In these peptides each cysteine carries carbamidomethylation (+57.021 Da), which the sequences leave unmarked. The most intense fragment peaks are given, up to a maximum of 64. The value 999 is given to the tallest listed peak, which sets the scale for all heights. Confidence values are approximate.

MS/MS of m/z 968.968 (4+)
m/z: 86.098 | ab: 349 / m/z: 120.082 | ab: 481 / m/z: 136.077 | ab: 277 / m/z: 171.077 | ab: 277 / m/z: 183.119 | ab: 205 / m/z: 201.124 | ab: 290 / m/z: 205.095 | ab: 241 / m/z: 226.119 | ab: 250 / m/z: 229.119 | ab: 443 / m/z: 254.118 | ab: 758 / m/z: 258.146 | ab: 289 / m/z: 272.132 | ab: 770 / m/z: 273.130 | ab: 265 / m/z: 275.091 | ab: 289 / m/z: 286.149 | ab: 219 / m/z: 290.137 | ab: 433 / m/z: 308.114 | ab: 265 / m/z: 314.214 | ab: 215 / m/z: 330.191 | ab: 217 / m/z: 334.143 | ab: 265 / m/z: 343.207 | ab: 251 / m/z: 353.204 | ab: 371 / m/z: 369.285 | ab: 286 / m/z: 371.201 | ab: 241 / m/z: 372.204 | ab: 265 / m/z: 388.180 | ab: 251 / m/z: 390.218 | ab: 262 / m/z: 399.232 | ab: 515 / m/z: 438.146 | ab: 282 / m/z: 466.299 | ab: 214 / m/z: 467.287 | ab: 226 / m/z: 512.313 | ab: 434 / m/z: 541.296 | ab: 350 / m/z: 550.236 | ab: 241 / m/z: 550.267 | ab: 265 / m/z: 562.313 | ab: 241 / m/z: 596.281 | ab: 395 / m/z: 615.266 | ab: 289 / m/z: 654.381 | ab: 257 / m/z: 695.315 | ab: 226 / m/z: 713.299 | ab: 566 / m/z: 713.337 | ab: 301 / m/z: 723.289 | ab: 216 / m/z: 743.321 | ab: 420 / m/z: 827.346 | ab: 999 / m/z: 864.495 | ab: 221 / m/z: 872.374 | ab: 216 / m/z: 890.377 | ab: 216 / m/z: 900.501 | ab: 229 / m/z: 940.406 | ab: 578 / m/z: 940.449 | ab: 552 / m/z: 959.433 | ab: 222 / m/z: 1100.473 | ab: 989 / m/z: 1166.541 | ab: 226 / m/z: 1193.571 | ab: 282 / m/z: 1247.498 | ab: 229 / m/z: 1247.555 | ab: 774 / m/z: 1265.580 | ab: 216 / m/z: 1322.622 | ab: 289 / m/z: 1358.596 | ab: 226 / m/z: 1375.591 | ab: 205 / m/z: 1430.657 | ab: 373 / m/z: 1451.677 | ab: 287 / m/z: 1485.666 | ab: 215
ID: STTVLGLLDIYGFEVFQHNSFEQFCINYCNEK (90%)
Elemental formula: C175H254N42O54S2
Calculated monoisotopic mass: 3871.7862 Da
Matched intensity: 36%
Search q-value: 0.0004
Observed mass: 3871.843 Da
Labelled peaks: 86.098: Imm-L/I, 120.082: Imm-F, 136.077: Imm-Y, 171.077: b2-H2O, 258.146: y2-H2O, 272.132: b3-H2O, 290.137: b3, 334.143: GFE internal, 371.201: b4-H2O, 438.146: NYC internal, 541.296: b6-H2O, 550.236: y4, 615.266: y9-H2O++, 654.381: b7-H2O, 713.299: y5, 827.346: y6, 900.501: b9, 1100.473: y8, 1375.591: y10

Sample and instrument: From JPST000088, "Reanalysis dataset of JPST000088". Sampled organism(s): Homo sapiens. Cleavage enzyme: trypsin. Instrument of acquisition: TripleTOF 5600.